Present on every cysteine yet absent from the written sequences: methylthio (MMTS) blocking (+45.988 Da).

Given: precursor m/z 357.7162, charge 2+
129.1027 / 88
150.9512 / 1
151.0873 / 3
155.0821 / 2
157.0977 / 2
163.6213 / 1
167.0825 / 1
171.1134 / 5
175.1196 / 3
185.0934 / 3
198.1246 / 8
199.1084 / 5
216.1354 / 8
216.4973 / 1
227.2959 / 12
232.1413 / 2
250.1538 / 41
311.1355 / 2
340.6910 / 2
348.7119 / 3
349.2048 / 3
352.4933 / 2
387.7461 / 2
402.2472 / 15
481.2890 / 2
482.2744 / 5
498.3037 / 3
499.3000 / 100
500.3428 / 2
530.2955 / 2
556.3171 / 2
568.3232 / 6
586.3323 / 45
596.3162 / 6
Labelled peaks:
175.1196,y1
232.1413,y2
402.2472,y4
499.3000,y5
250.1538,y5(2+)
586.3323,y6
216.1354,b2
482.2744,y5-NH3
568.3232,y6-H2O
198.1246,b2-H2O
199.1084,b2-NH3
348.7119,p-H2O(2+)
349.2048,p-NH3(2+)
155.0821,int. PG
157.0977,int. SP-CO
167.0825,int. SP-H2O
171.1134,int. GL
185.0934,int. SP
Putative peptide: KSPGLGR
Confidence in the match: confident
Monoisotopic mass: 713.4184 Da
Mass error: -0.8 ppm
Share of listed intensity explained: 67%
Backbone bonds with an ion: 5 of 6
Observed mass: 713.418 Da
Residues the ladder does not order: G4-L5

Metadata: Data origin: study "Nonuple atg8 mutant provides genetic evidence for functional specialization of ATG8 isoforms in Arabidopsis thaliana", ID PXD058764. The sample was sourced from Arabidopsis thaliana. Enzyme: trypsin. The instrument in this experiment was Orbitrap Exploris 480; ions were fragmented by HCD.